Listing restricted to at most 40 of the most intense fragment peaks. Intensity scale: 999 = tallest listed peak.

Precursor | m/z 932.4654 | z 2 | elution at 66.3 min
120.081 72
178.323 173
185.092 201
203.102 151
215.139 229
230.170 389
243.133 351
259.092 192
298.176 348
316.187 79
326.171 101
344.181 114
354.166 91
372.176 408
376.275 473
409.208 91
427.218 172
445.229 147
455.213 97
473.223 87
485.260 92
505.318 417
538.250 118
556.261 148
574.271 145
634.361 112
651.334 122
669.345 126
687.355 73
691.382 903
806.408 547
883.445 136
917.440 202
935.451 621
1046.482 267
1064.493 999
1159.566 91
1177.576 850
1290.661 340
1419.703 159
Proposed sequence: TTLEELLEEDGEEK[TMT6plex]
Certainty: confident, 99%
Alternative assignments: n/a
PTMs: a TMT 6/10/11-plex tag on K14
Molecular formula: C76[13C]4H131N16[15N]O33
Backbone bonds with an ion: 12 of 13
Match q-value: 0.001
Protein's organism: Mus musculus
Observed mass: 1862.916 Da
Order not fixed by the main ion series: none
Ions assigned:
185.092	b2-H2O+
203.102	b2+
215.139	TL internal
230.170	whole tag
243.133	LE internal
259.092	EE internal
298.176	b3-H2O+
316.187	b3+
326.171	TLE-H2O internal
344.181	TLE internal
354.166	LEE-H2O internal
372.176	LEE internal
376.275	y1+
427.218	b4-H2O+
445.229	b4+
473.223	TLEE internal
485.260	LEEL internal
505.318	y2+
556.261	b5-H2O+
574.271	b5+
634.361	y3+
669.345	b6-H2O+
687.355	b6+
691.382	y4+
806.408	y5+
917.440	y6-H2O+
935.451	y6+
1046.482	y7-H2O+
1064.493	y7+
1159.566	y8-H2O+
1177.576	y8+
1290.661	y9+
1419.703	y10+

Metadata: Derived from Mus musculus. Sample details: strain: C57BL/6J; material: quadriceps muscle; extract: TiO2 phosphopeptide enrichment (acetyl-lysine flow-through); sex: female; mixed groups: young, aged, aged + Corylin, pooled reference. Protein digestion was performed with trypsin. Instrument: Orbitrap Fusion Lumos.